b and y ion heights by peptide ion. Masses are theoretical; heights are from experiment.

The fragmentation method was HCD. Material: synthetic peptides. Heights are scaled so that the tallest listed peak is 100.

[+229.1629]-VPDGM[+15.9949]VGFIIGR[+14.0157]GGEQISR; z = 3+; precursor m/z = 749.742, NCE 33
175.119; 14 (y1+)
262.151; 2 (y2+)
329.239; 100 (b1+)
487.262; 2 (y9++)
503.294; 9 (y4+)
541.318; 23 (b3+)
598.340; 2 (b4+)
689.358; 2 (y6+)
746.379; 13 (y7+)
751.424; 5 (b12++)
751.926; 6 (y14++)
844.444; 4 (b6+)
853.954; 23 (y16++)
872.966; 3 (b15++)
901.465; 5 (b7+)
936.996; 5 (b16++)
959.994; 53 (y18++)
993.538; 5 (b17++)
1037.054; 7 (b18++)
1048.533; 6 (b8+)

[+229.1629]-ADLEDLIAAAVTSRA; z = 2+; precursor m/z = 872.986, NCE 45
246.156; 4 (y2+)
301.207; 20 (b1+)
333.188; 7 (y3+)
416.234; 78 (b2+)
434.236; 4 (y4+)
529.318; 15 (b3+)
533.304; 6 (y5+)
604.341; 5 (y6+)
658.361; 14 (b4+)
675.378; 12 (y7+)
746.416; 7 (y8+)
773.388; 100 (b5+)
859.500; 6 (y9+)
886.472; 60 (b6+)
972.584; 19 (y10+)
999.556; 12 (b7+)
1070.593; 8 (b8+)
1087.611; 5 (y11+)
1141.630; 4 (b9+)
1329.737; 5 (y13+)
1444.764; 3 (y14+)

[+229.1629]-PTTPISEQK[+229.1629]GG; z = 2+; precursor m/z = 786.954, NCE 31
428.271; 31 (b2+)
490.319; 15 (y3+)
529.318; 74 (b3+)
618.377; 31 (y4+)
720.927; 49 (b9++)
739.455; 22 (b5+)
747.420; 12 (y5+)
749.438; 25 (b10++)
826.487; 11 (b6+)
834.452; 36 (y6+)
955.530; 23 (b7+)
1044.589; 100 (y8+)
1083.588; 11 (b8+)
1145.636; 20 (y9+)

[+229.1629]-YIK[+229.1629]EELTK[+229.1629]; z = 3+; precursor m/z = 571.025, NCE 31
376.276; 27 (y1+)
393.234; 40 (b1+)
432.291; 26 (b3++)
477.323; 38 (y2+)
496.813; 48 (b4++)
506.318; 19 (b2+)
561.334; 100 (b5++)
590.407; 49 (y3+)
603.379; 40 (y6++)
617.876; 44 (b6++)
659.921; 62 (y7++)
668.400; 15 (b7++)
719.450; 35 (y4+)
848.493; 19 (y5+)
1121.661; 4 (b5+)
1234.745; 5 (b6+)

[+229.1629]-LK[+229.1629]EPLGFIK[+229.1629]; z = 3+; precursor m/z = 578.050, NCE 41
343.254; 17 (b1+)
350.760; 13 (b2++)
376.276; 100 (y1+)
415.281; 56 (b3++)
463.807; 16 (b4++)
489.360; 30 (y2+)
520.349; 12 (b5++)
548.860; 30 (b6++)
622.394; 22 (b7++)
636.428; 9 (y3+)
678.936; 5 (b8++)
693.450; 40 (y4+)
695.447; 15 (y8++)
700.512; 6 (b2+)
806.534; 5 (y5+)
829.555; 9 (b3+)
903.586; 29 (y6+)
1032.629; 4 (y7+)
1096.713; 4 (b6+)

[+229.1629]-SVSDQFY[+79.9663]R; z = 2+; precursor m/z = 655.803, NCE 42
175.119; 95 (y1+)
317.202; 57 (b1+)
416.271; 32 (b2+)
418.149; 13 (y2+)
503.303; 21 (b3+)
565.217; 9 (y3+)
618.330; 100 (b4+)
693.276; 16 (y4+)
746.388; 41 (b5+)
808.303; 5 (y5+)
893.457; 10 (b6+)
895.335; 10 (y6+)
994.403; 6 (y7+)

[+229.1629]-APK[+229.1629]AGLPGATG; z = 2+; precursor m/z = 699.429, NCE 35
177.087; 9 (y2+)
248.124; 3 (y3+)
301.207; 50 (b1+)
305.146; 2 (y4+)
398.260; 1 (b2+)
402.198; 56 (y5+)
442.292; 39 (b5++)
498.834; 100 (b6++)
515.282; 2 (y6+)
547.360; 5 (b7++)
549.329; 2 (y10++)
575.871; 41 (b8++)
611.390; 42 (b9++)
661.913; 15 (b10++)
755.518; 3 (b3+)
826.555; 4 (b4+)
883.577; 13 (b5+)
996.661; 20 (b6+)
1097.652; 14 (y10+)

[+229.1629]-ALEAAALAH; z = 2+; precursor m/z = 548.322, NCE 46
156.077; 100 (y1+)
227.114; 16 (y2+)
301.207; 23 (b1+)
340.198; 1 (y3+)
414.291; 17 (b2+)
543.334; 50 (b3+)
614.371; 66 (b4+)
685.408; 66 (b5+)
756.445; 25 (b6+)
869.529; 1 (b7+)

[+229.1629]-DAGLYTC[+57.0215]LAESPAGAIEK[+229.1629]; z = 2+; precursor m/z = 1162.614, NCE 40
345.197; 68 (b1+)
376.276; 74 (y1+)
416.234; 36 (b2+)
473.256; 98 (b3+)
505.318; 52 (y2+)
586.340; 100 (b4+)
618.402; 32 (y3+)
689.440; 14 (y4+)
746.461; 32 (y5+)
749.403; 60 (b5+)
817.498; 9 (y6+)
850.451; 30 (b6+)
914.551; 59 (y7+)
1001.583; 28 (y8+)
1010.481; 40 (b7+)
1123.566; 26 (b8+)
1130.625; 11 (y9+)
1194.603; 21 (b9+)
1201.663; 14 (y10+)
1314.747; 5 (y11+)
1323.645; 18 (b10+)
1410.677; 9 (b11+)
1474.777; 4 (y12+)
1575.825; 3 (y13+)
1578.767; 1 (b13+)
1635.789; 2 (b14+)
1738.888; 2 (y14+)

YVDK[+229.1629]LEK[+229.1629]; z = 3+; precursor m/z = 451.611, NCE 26
263.139; 14 (b2+)
309.705; 2 (y3++)
368.216; 17 (b4++)
376.276; 43 (y1+)
378.166; 6 (b3+)
424.758; 4 (b5++)
488.334; 18 (y4++)
505.318; 34 (y2+)
545.847; 100 (y5++)
595.381; 16 (y6++)
618.402; 22 (y3+)
735.424; 3 (b4+)

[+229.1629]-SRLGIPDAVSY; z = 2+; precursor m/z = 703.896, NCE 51
182.081; 81 (y1+)
269.113; 21 (y2+)
317.202; 21 (b1+)
378.750; 10 (b5++)
427.276; 19 (b6++)
473.303; 24 (b2+)
484.790; 100 (b7++)
520.309; 2 (b8++)
586.387; 5 (b3+)
643.409; 24 (b4+)
756.493; 12 (b5+)
853.546; 2 (b6+)
968.573; 45 (b7+)

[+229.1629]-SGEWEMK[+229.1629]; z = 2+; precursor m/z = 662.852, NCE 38
317.202; 40 (b1+)
374.224; 22 (b2+)
376.276; 83 (y1+)
503.266; 100 (b3+)
507.316; 68 (y2+)
636.359; 36 (y3+)
689.346; 36 (b4+)
818.388; 72 (b5+)
822.438; 33 (y4+)
949.429; 18 (b6+)
951.481; 5 (y5+)
1008.502; 15 (y6+)

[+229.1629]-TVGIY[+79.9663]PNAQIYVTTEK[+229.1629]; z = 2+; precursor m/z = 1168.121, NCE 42
331.218; 86 (b1+)
376.276; 56 (y1+)
430.286; 46 (b2+)
487.308; 100 (b3+)
505.318; 20 (y2+)
600.392; 64 (b4+)
606.366; 20 (y3+)
707.414; 34 (y4+)
806.482; 16 (y5+)
843.422; 32 (b5+)
969.545; 20 (y6+)
1054.517; 4 (b7+)
1082.630; 7 (y7+)
1125.554; 6 (b8+)
1210.688; 3 (y8+)
1253.613; 6 (b9+)
1492.821; 3 (y11+)